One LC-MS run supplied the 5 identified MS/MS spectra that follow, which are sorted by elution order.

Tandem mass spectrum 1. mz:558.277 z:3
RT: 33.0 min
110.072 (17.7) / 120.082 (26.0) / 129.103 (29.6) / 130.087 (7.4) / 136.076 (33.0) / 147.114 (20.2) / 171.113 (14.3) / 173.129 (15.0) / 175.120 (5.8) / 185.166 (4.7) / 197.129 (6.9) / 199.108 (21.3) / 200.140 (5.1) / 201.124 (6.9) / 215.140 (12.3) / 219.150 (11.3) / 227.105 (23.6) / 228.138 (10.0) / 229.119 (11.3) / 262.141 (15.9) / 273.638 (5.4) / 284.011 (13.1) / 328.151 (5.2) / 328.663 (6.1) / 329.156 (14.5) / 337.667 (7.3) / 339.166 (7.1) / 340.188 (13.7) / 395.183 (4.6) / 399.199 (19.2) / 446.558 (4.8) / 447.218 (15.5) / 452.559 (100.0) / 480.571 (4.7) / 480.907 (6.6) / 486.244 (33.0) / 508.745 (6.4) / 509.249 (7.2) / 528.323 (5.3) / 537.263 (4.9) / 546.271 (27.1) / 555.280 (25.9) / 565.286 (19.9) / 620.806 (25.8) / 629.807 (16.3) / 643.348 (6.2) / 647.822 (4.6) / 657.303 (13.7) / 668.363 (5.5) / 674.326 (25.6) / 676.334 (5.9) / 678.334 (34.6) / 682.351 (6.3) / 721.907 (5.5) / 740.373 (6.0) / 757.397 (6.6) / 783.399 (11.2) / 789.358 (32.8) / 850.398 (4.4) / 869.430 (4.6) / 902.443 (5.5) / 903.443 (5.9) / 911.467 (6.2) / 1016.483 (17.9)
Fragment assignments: [(147.114, "y1"), (262.141, "y2"), (399.199, "y3"), (546.271, "y4"), (273.638, "y4++"), (674.326, "y5"), (337.667, "y5++"), (789.358, "y6"), (395.183, "y6++"), (902.443, "y7"), (1016.483, "y8"), (508.745, "y8++"), (565.286, "y9++"), (629.807, "y10++"), (678.334, "y11++"), (452.559, "y11+++"), (486.244, "y12+++"), (129.103, "y1-H2O"), (130.087, "y1-NH3"), (657.303, "y5-NH3"), (328.663, "y5-H2O++"), (329.156, "y5-NH3++"), (620.806, "y10-H2O++"), (199.108, "b2-NH3"), (555.280, "b10-NH3++"), (201.124, "LD-CO internal"), (227.105, "PE internal"), (229.119, "LD internal"), (328.151, "TPE internal"), (340.188, "PEL internal"), (110.072, "Imm-H"), (120.082, "Imm-F"), (509.249, "y8++ isotope"), (903.443, "y7 isotope")]
Call: SKTPELNLDQFHDK isolated at M+1 [0.90]
Calculated mass: 1670.8264 Da; Bonds covered: 12 of 13; Species: Homo sapiens

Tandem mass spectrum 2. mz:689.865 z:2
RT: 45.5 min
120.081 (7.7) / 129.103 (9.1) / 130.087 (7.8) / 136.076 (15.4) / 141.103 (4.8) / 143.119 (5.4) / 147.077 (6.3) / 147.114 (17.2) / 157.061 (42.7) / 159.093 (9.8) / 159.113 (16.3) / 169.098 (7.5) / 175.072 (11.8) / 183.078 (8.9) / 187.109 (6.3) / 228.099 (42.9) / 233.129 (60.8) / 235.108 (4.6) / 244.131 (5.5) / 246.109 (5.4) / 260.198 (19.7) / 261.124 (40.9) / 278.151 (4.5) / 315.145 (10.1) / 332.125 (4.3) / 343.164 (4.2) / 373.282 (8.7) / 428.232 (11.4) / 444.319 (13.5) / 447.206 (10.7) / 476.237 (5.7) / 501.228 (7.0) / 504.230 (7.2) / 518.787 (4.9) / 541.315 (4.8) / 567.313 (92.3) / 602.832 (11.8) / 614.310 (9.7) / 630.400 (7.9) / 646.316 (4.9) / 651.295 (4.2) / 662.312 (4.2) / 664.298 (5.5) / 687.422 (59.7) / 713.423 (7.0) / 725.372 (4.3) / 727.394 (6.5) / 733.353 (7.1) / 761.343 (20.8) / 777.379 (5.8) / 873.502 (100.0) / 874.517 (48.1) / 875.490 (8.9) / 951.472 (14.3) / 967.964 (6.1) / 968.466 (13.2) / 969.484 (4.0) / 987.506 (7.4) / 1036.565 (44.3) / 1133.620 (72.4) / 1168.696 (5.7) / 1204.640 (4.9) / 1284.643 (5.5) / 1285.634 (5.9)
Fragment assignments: [(147.114, "y1"), (260.198, "y2"), (373.282, "y3"), (444.319, "y4"), (630.400, "y5"), (687.422, "y6"), (873.502, "y7"), (1036.565, "y8"), (518.787, "y8++"), (1133.620, "y9"), (567.313, "y9++"), (602.832, "y10++"), (175.072, "b2"), (246.109, "b3"), (343.164, "b4"), (129.103, "y1-H2O"), (130.087, "y1-NH3"), (157.061, "b2-H2O"), (228.099, "b3-H2O"), (147.077, "a2"), (141.103, "AP-CO internal"), (169.098, "AP internal"), (233.129, "PY-CO internal"), (261.124, "PY internal"), (315.145, "GWA internal"), (428.232, "GWAI internal"), (447.206, "PYW internal"), (501.228, "WGWA internal"), (504.230, "PYWG internal"), (761.343, "PYWGWA internal"), (136.076, "Imm-Y"), (159.093, "Imm-W")]
Call: SSAPYWGWAIIK [0.99]
Calculated mass: 1377.7081 Da; Bonds covered: 10 of 11; Species: Homo sapiens

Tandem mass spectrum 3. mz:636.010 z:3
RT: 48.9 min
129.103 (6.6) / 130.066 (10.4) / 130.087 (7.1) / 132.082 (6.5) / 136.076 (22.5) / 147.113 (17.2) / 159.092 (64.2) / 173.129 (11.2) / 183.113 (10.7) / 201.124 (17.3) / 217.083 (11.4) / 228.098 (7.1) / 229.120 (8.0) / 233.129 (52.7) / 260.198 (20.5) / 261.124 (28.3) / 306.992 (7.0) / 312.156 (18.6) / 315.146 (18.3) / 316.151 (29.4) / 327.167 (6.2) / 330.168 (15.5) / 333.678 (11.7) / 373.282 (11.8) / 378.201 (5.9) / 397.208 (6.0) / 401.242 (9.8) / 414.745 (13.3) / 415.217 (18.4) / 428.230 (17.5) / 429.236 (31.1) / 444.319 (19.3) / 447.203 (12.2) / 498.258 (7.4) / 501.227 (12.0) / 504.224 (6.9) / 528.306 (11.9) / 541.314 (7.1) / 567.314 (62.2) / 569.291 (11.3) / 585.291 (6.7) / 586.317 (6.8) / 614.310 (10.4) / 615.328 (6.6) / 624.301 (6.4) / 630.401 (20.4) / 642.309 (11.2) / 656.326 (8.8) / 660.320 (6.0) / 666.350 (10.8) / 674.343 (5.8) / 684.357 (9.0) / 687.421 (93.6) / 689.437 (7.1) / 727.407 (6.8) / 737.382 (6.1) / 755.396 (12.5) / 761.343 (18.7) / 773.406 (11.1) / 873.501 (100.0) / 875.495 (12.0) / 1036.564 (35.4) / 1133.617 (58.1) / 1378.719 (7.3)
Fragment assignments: [(147.113, "y1"), (260.198, "y2"), (373.282, "y3"), (444.319, "y4"), (630.401, "y5"), (687.421, "y6"), (873.501, "y7"), (1036.564, "y8"), (1133.617, "y9"), (567.314, "y9++"), (1378.719, "y12"), (201.124, "b2"), (330.168, "b3"), (429.236, "b4"), (528.306, "b5"), (773.406, "b8"), (129.103, "y1-H2O"), (130.087, "y1-NH3"), (183.113, "b2-H2O"), (312.156, "b3-H2O"), (684.357, "b7-H2O"), (755.396, "b8-H2O"), (173.129, "a2"), (401.242, "a4"), (217.083, "SE internal"), (229.120, "EV internal"), (233.129, "PY-CO internal"), (261.124, "PY internal"), (315.146, "GWA internal"), (316.151, "SEV internal"), (428.230, "GWAI internal"), (447.203, "PYW internal"), (501.227, "WGWA internal"), (504.224, "PYWG internal"), (761.343, "PYWGWA internal"), (136.076, "Imm-Y"), (159.092, "Imm-W")]
Call: ISEVVSSAPYWGWAIIK [0.99]
Calculated mass: 1905.0036 Da; Bonds covered: 13 of 16; Species: Homo sapiens

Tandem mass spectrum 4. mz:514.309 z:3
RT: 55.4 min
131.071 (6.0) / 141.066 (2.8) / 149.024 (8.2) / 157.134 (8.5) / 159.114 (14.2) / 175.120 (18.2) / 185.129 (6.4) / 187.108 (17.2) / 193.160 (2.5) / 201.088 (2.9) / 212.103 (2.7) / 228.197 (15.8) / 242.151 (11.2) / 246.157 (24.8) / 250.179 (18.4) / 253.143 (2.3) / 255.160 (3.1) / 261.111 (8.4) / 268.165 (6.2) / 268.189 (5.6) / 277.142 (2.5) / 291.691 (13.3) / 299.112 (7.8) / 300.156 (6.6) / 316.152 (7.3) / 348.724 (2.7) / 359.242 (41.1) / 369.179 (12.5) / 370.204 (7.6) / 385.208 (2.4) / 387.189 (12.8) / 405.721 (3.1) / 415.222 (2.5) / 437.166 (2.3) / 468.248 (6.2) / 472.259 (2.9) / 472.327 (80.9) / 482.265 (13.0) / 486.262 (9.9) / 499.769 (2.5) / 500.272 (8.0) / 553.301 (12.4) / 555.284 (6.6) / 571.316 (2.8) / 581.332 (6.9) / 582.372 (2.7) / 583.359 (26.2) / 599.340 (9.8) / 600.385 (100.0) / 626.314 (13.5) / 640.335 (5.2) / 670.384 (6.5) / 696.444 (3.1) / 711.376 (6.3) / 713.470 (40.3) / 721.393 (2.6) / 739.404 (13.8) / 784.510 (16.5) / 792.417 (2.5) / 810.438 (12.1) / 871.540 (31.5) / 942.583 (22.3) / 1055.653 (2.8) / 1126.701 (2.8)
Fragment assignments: [(175.120, "y1"), (246.157, "y2"), (359.242, "y3"), (472.327, "y4"), (600.385, "y5"), (713.470, "y6"), (784.510, "y7"), (871.540, "y8"), (942.583, "y9"), (1055.653, "y10"), (1126.701, "y11"), (187.108, "b2"), (415.222, "b4"), (486.262, "b5"), (599.340, "b6"), (670.384, "b7"), (583.359, "y5-NH3"), (696.444, "y6-NH3"), (348.724, "y6-NH3++"), (268.165, "b3-H2O"), (468.248, "b5-H2O"), (581.332, "b6-H2O"), (739.404, "b8-H2O"), (810.438, "b9-H2O"), (159.114, "a2"), (157.134, "AL-CO internal"), (185.129, "AL internal"), (201.088, "EA internal"), (242.151, "LQ internal"), (300.156, "VEA internal"), (316.152, "SVE internal"), (385.208, "EALA internal"), (387.189, "SVEA internal")]
Call: VSVEALASALQLLAR [0.99]
Calculated mass: 1539.8984 Da; Bonds covered: 12 of 14; Species: Homo sapiens

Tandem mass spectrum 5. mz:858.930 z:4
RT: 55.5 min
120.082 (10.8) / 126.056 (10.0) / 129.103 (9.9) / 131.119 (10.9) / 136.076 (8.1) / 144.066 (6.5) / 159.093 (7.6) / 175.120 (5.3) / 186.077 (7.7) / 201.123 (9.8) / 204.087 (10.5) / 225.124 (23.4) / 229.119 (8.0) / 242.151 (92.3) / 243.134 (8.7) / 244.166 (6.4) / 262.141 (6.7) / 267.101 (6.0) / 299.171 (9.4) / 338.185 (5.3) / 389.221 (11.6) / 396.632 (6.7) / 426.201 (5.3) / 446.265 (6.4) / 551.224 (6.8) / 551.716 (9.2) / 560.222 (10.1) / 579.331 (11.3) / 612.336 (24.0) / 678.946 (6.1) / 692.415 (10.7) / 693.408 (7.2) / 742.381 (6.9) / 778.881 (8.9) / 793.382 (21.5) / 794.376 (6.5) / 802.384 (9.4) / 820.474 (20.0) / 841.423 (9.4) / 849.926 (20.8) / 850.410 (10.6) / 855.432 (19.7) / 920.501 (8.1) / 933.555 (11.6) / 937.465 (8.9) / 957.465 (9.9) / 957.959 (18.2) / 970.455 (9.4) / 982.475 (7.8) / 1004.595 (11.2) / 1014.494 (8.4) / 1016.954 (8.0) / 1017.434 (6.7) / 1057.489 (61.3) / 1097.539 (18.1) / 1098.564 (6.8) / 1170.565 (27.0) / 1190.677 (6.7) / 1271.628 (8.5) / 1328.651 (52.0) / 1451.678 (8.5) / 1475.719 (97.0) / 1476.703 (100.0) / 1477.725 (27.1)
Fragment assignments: [(262.141, "y2"), (446.265, "y4"), (855.432, "y7"), (970.455, "y8"), (1057.489, "y9"), (1170.565, "y10"), (1271.628, "y11"), (1328.651, "y12"), (1475.719, "y13"), (802.384, "y14++"), (129.103, "y1-H2O"), (793.382, "y14-H2O++"), (849.926, "y15-H2O++"), (850.410, "y15-NH3++"), (389.221, "IQF internal"), (120.082, "Imm-F"), (136.076, "Imm-Y")]
Call: LFDYMNSQSKFKVKIQFGTLSDFFDALDK [0.90]
Calculated mass: 3431.7112 Da; Bonds covered: 10 of 28; Species: Homo sapiens

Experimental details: Biological source: Homo sapiens. Fragmentation by HCD.